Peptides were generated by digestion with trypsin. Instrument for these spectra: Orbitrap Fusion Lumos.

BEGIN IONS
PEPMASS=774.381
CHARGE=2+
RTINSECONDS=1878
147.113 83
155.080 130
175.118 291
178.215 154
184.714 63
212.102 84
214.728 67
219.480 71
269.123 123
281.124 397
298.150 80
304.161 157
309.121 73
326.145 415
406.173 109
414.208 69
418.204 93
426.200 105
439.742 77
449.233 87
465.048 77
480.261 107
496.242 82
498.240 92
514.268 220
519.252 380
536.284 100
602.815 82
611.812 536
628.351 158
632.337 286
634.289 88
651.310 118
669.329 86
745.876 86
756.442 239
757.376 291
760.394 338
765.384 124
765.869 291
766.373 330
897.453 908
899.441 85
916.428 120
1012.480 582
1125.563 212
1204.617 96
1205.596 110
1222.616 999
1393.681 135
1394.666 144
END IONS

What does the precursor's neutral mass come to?
M = (m/z − 1.00728) × 2 = 1546.747 Da.

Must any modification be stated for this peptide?
No modification to report.

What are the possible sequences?
* GPGNPLDHQITNER (99%)

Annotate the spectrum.
  1222.616 y10
  897.453 y7
  1012.480 y8
  611.812 y10++
  326.145 b4
  519.252 y4
  760.394 y6
  766.373 precursor-NH3++ isotope
  175.118 y1
  765.869 precursor-NH3++
  632.337 y5
  1125.563 y9
  304.161 y2
  1393.681 y12
  155.080 b2
  269.123 int PGN
  916.428 b9
  651.310 b7
  1205.596 y10-NH3
  406.173 b5-NH3
  536.284 b6
  418.204 y3
  449.233 y7++
  745.876 y13++
  212.102 b3
  298.150 a4
  309.121 b4-NH3